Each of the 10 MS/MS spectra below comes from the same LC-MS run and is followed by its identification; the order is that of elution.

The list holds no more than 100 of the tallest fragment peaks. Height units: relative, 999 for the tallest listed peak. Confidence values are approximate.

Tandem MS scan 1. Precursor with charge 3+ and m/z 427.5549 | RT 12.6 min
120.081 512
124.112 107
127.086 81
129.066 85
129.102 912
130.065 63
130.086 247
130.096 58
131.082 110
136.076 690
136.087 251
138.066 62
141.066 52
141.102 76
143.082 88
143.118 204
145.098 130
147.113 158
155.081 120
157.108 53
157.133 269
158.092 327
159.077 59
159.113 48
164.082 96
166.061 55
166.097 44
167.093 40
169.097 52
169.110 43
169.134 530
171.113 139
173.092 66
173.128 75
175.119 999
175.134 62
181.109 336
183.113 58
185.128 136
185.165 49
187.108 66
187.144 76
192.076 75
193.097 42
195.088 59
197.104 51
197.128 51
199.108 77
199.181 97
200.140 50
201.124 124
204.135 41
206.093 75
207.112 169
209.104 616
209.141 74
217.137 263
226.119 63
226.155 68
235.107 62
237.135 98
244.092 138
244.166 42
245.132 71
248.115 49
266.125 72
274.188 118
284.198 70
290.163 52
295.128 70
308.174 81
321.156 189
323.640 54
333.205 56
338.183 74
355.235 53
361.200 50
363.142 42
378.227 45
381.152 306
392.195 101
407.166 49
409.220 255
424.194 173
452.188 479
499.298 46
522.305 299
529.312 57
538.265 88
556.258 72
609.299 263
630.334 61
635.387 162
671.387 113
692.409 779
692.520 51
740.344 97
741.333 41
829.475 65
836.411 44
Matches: {"HAGDAHGLIAYR": "99%"}
Share of listed intensity explained: 52%
Bond coverage: 10 of 11
Measured neutral mass: 1279.643 Da
Identified fragments: internal AG = 129.07, Imm-Y = 136.08, internal GL-CO = 143.12, y1-H2O = 157.11, internal IA-CO = 157.13, y1-NH3 = 158.09, internal HG-CO = 167.09, internal GL = 171.11, y1 = 175.12, a2 = 181.11, internal IA = 185.13, internal HG = 195.09, internal AY-CO = 207.11, b2 = 209.10, internal AY = 235.11, internal AGD = 244.09, b3-H2O = 248.12, b3 = 266.13, internal GLI = 284.20, b6(2+) = 295.13, internal HGL = 308.17, y2-NH3 = 321.16, b7(2+) = 323.64, y2 = 338.18, internal GLIA = 355.24, b4-H2O = 363.14, b4 = 381.15, y3-NH3 = 392.20, y3 = 409.22, a5 = 424.19, b5 = 452.19, y4 = 522.31, y5 = 635.39, y6 = 692.41, y7 = 829.48

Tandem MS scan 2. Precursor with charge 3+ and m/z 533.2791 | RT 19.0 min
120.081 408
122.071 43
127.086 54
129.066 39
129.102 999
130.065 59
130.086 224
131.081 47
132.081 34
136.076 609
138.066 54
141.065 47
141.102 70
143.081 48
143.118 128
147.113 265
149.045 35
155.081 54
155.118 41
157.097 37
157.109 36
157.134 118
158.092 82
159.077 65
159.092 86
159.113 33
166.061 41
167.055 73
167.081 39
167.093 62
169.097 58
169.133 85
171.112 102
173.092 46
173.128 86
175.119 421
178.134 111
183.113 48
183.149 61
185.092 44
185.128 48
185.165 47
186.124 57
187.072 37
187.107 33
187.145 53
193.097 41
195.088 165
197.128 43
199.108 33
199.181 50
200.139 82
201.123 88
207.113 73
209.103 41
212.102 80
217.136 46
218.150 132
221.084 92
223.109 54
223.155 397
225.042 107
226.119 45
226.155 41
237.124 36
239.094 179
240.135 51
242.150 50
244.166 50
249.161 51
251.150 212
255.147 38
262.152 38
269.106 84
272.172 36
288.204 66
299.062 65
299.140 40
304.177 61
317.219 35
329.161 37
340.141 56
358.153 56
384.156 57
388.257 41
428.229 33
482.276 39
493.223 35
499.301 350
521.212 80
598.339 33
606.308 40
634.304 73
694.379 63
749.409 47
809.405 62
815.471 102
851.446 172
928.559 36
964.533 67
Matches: {"HGYYLIGGTHPNIR": "99%"}
Share of listed intensity explained: 26%
Bond coverage: 8 of 13
Measured neutral mass: 1596.815 Da
Identified fragments: Imm-Y = 136.08, y1-H2O = 157.11, y1-NH3 = 158.09, a2 = 167.09, y1 = 175.12, b2 = 195.09, y2 = 288.20, b3-H2O = 340.14, b3 = 358.15, internal GYY = 384.16, y4-NH3 = 482.28, a4 = 493.22, y4 = 499.30, b4 = 521.21, a5 = 606.31, b5 = 634.30, y8 = 851.45, y9 = 964.53

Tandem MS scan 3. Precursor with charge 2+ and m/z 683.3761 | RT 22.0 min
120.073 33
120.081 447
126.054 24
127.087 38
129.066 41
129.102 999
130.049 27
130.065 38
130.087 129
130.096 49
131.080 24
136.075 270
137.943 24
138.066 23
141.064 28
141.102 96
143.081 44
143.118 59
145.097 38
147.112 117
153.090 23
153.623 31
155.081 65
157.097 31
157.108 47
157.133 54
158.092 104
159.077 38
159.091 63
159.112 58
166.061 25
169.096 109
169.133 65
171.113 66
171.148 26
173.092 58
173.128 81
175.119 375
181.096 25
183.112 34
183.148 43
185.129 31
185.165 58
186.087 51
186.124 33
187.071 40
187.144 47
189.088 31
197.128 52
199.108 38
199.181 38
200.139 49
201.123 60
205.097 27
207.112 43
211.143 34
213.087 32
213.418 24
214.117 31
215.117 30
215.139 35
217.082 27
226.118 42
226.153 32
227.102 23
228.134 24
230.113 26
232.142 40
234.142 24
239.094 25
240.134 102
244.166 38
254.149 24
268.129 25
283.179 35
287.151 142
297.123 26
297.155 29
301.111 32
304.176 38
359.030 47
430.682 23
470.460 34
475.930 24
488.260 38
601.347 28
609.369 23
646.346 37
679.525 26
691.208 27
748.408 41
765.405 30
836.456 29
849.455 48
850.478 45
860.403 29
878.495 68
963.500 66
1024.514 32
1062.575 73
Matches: {"FRVNTFIQQGR": "99%"}
Share of listed intensity explained: 26%
Bond coverage: 8 of 10
Measured neutral mass: 1364.738 Da
Identified fragments: Imm-F = 120.08, y1-H2O = 157.11, y1-NH3 = 158.09, y1 = 175.12, y2-NH3 = 215.12, y2 = 232.14, b2-NH3 = 287.15, b2 = 304.18, y4 = 488.26, y5 = 601.35, y6 = 748.41, b6 = 765.41, y7 = 849.46, b7 = 878.50, y8 = 963.50, y9 = 1062.58

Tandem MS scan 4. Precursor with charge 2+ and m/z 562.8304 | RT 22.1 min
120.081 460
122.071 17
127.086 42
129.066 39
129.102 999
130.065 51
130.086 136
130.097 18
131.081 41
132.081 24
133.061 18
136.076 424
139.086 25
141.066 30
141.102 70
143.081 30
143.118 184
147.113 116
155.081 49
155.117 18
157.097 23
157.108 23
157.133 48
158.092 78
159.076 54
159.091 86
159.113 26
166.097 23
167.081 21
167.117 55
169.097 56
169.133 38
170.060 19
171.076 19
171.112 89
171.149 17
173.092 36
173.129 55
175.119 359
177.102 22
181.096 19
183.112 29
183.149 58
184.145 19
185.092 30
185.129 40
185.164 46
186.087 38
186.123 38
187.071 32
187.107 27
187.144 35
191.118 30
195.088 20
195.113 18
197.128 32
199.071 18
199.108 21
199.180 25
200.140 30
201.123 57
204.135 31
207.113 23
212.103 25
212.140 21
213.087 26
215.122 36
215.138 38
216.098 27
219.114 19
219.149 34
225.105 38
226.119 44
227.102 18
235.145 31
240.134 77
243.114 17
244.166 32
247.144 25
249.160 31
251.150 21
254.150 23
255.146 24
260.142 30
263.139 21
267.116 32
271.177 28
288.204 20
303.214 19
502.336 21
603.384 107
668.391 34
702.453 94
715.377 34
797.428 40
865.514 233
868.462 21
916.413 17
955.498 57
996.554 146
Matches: {"KMYVTTLLR": "99%"}
Share of listed intensity explained: 25%
Bond coverage: 7 of 8
Measured neutral mass: 1123.646 Da
Identified fragments: Imm-Y = 136.08, y1-H2O = 157.11, y1-NH3 = 158.09, y1 = 175.12, b2-NH3 = 243.11, b2 = 260.14, y2-NH3 = 271.18, y2 = 288.20, y4 = 502.34, y5 = 603.38, y6 = 702.45, y7 = 865.51, y8 = 996.55

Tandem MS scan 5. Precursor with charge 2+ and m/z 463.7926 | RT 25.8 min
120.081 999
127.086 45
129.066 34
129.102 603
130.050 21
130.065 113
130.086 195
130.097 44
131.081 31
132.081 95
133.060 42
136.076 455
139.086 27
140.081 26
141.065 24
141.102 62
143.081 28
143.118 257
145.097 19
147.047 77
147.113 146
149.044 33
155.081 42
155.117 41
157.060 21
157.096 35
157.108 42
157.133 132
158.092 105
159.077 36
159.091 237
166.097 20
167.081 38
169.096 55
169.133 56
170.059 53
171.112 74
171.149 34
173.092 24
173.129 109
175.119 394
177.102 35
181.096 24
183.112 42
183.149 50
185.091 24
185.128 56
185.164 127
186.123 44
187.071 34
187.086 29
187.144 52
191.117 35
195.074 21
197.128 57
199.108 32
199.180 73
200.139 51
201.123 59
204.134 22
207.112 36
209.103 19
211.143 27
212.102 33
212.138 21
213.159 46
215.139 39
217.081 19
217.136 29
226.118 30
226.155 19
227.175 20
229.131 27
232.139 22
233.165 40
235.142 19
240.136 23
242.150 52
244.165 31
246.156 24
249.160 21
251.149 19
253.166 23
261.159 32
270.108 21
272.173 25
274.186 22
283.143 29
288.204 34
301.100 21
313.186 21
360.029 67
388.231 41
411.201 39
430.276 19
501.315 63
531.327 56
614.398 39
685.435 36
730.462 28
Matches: {"AGLALLAAAR": "90%"}
Share of listed intensity explained: 13%
Bond coverage: 7 of 9
Measured neutral mass: 925.571 Da
Identified fragments: b2 = 129.07, y1-H2O = 157.11, y1-NH3 = 158.09, y1 = 175.12, y2-NH3 = 229.13, b3 = 242.15, y2 = 246.16, b4 = 313.19, y4 = 388.23, y5 = 501.32, y6 = 614.40, y7 = 685.44

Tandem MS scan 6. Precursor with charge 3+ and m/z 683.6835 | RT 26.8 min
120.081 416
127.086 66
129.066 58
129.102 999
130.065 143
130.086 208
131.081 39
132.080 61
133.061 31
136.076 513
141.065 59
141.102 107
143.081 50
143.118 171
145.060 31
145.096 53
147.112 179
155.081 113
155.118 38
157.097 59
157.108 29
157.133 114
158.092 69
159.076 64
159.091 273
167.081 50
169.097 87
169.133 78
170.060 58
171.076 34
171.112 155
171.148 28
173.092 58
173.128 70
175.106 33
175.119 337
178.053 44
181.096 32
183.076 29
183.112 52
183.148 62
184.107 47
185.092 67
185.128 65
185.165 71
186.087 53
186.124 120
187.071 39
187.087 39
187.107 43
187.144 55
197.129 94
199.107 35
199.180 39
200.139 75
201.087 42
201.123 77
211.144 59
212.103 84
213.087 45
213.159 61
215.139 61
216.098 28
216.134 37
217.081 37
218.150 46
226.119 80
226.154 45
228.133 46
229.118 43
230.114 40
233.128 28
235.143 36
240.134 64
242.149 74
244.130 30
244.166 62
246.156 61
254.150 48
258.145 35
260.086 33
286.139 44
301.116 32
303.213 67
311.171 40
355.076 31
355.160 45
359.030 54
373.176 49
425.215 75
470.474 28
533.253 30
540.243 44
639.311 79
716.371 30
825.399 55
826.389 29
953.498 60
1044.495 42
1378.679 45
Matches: {"LGSDLGKPNVDKWVDYSR": "99%"}
Share of listed intensity explained: 27%
Bond coverage: 10 of 17
Measured neutral mass: 2048.029 Da
Identified fragments: Imm-Y = 136.08, a2 = 143.12, y1-H2O = 157.11, y1-NH3 = 158.09, Imm-W = 159.09, b2 = 171.11, y1 = 175.12, b3-H2O = 240.13, b3 = 258.15, internal GSD = 260.09, internal DLG = 286.14, internal PNV = 311.17, b4-H2O = 355.16, b4 = 373.18, y3 = 425.22, y4 = 540.24, y5 = 639.31, y6 = 825.40, y7 = 953.50, y11 = 1378.68

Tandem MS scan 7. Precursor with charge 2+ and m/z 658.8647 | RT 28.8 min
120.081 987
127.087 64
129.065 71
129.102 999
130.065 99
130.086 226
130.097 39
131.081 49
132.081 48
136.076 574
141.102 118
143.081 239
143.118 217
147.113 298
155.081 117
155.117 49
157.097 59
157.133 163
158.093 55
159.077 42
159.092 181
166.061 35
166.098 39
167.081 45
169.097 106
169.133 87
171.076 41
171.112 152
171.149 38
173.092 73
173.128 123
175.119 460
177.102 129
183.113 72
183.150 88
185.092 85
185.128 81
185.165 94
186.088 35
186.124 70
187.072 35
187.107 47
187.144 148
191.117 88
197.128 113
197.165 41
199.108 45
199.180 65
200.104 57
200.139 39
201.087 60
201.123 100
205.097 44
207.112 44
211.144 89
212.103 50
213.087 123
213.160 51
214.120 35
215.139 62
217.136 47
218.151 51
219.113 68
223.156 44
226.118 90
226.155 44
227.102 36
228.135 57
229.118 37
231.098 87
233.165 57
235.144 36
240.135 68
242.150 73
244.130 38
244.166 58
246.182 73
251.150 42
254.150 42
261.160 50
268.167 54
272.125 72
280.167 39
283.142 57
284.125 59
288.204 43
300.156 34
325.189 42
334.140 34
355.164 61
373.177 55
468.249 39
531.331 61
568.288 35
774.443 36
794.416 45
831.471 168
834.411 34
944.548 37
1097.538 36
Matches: {"AAETLGGSVWVVK": "99%"}
Share of listed intensity explained: 26%
Bond coverage: 8 of 12
Measured neutral mass: 1315.715 Da
Identified fragments: y1-H2O = 129.10, y1-NH3 = 130.09, b2 = 143.08, y1 = 147.11, Imm-W = 159.09, a3 = 244.13, y2 = 246.18, b3 = 272.13, b4-H2O = 355.16, b4 = 373.18, b5-H2O = 468.25, y4 = 531.33, y7 = 774.44, y8 = 831.47, y9 = 944.55

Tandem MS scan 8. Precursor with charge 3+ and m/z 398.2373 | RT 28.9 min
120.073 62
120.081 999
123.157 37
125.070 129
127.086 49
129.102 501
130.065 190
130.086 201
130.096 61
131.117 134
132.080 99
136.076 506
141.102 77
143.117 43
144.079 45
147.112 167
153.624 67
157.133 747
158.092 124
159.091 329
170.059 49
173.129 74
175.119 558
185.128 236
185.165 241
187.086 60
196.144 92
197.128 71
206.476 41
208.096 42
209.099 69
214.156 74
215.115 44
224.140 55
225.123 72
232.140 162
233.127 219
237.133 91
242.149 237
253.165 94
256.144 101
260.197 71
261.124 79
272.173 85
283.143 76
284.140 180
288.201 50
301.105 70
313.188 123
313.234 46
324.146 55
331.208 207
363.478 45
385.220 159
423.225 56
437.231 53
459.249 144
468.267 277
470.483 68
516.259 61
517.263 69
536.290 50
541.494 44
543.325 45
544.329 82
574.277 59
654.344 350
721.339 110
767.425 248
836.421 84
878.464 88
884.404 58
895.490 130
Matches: {"IAIQLWHVGR": "99%"}
Share of listed intensity explained: 35%
Bond coverage: 8 of 9
Measured neutral mass: 1191.690 Da
Identified fragments: a2 = 157.13, y1-NH3 = 158.09, Imm-W = 159.09, y1 = 175.12, b2 = 185.13, y2-NH3 = 215.12, y2 = 232.14, internal AIQ = 313.19, y3 = 331.21, internal LWH = 437.23, y4 = 468.27, y5 = 654.34, y6 = 767.43, y7-NH3 = 878.46, y7 = 895.49

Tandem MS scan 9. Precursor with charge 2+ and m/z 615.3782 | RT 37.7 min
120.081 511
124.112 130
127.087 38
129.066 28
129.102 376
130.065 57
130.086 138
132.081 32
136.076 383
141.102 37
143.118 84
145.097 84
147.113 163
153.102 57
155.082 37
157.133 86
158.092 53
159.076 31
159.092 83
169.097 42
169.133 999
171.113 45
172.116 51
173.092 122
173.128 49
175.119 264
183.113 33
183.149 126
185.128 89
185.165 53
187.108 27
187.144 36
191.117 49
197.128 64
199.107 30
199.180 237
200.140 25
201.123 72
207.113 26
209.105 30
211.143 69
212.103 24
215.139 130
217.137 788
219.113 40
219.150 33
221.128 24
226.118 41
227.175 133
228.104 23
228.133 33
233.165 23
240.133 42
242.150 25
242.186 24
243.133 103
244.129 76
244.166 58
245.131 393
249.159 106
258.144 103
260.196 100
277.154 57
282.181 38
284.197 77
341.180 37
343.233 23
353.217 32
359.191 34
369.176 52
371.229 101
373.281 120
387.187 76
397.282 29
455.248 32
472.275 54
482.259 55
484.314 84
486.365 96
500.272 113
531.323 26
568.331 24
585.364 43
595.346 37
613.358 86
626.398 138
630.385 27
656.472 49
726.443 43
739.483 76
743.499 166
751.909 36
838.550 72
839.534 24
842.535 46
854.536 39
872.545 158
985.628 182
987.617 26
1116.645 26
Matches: {"LMIESGIILLK": "99%"}
Share of listed intensity explained: 34%
Bond coverage: 8 of 10
Measured neutral mass: 1228.742 Da
Identified fragments: y1-H2O = 129.10, y1-NH3 = 130.09, y1 = 147.11, a2 = 217.14, internal SGI-H2O = 240.13, y2-H2O = 242.19, b2 = 245.13, internal SGI = 258.14, y2 = 260.20, internal GII = 284.20, internal SGII = 371.23, y3 = 373.28, internal IESG = 387.19, internal GIIL = 397.28, y9-H2O(2+) = 484.31, y4 = 486.37, y6 = 656.47, y7 = 743.50, y8-H2O = 854.54, y8 = 872.55, y9 = 985.63

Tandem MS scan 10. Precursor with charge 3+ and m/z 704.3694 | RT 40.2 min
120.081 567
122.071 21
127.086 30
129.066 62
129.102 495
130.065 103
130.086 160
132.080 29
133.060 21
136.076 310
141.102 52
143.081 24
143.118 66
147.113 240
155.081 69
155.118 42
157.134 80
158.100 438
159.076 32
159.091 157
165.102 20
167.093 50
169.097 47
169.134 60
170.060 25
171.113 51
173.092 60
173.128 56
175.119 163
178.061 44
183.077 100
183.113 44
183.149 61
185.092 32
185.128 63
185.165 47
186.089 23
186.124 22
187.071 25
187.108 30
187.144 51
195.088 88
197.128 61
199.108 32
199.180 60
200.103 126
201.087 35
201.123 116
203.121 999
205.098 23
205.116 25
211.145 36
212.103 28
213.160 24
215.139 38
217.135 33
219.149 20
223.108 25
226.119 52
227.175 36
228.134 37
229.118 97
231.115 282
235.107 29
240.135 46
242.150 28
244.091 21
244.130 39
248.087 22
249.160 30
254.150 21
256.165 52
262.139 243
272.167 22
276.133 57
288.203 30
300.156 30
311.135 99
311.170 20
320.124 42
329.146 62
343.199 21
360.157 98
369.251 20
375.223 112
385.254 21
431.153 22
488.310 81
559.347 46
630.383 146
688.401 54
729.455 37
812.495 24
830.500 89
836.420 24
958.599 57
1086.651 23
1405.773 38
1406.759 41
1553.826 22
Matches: {"MVEAQFGDFQKTVAALLDK": "99%"}
Share of listed intensity explained: 50%
Bond coverage: 13 of 18
Measured neutral mass: 2110.086 Da
Identified fragments: Imm-F = 120.08, y1-H2O = 129.10, y1-NH3 = 130.09, y1 = 147.11, a2 = 203.12, b2 = 231.12, internal VAA = 242.15, y2-H2O = 244.13, internal AAL = 256.17, y2 = 262.14, internal VEA = 300.16, internal EAQ-H2O = 311.14, internal FGD = 320.12, internal EAQ = 329.15, internal TVAA = 343.20, b3 = 360.16, internal AALL = 369.25, y3 = 375.22, y4 = 488.31, y5 = 559.35, y6 = 630.38, y7 = 729.46, y8-H2O = 812.50, y8 = 830.50, y9 = 958.60, y10 = 1086.65, y13 = 1405.77

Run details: Recorded for this sample: organism: polyphosphate accumulating organism enrichment (Ca. Accumulibacter, Dechloromonas); material: extracellular polymeric substances of enrichment biomass; treatment: 13C-acetate labelling; medium: mineral medium with acetate and yeast extract; setting: anaerobic-aerobic sequencing batch reactor, end of aerobic phase; extract: alkaline EPS extraction (0.1 M NaOH, 80 °C). Cleavage enzyme: trypsin. Fragmentation by HCD; spectra measured on Q Exactive.